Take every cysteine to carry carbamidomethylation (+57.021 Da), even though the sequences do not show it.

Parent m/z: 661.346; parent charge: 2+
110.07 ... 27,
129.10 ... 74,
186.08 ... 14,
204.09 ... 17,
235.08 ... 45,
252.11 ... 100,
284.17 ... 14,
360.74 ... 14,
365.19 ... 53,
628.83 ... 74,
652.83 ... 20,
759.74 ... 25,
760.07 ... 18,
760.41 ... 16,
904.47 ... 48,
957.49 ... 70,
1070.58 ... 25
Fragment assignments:
- b2+, 252.11
- y1-H2O+, 129.10
- y8+, 957.49
- b3+, 365.19
- b2-NH3+, 235.08
- imm. H, 110.07
- y9+, 1070.58
- p-NH3++, 652.83
- y2+, 284.17
Peptide call: NHIITTQTEHK
Confidence: probable
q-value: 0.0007
Protein match: cysteine desulfurase (A0A7M7HIK6)
Protein positions: 141-151
Protein's organism: Nasonia vitripennis
Order not fixed by the main ion series: N1-H2, I4-E9, H10-K11

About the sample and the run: The analysed material came from Nasonia vitripennis. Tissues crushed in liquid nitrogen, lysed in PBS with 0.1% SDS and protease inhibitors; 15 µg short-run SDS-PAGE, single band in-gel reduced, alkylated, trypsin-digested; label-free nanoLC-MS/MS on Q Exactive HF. Proteins were cut into peptides with trypsin. MS/MS acquired on Q Exactive HF.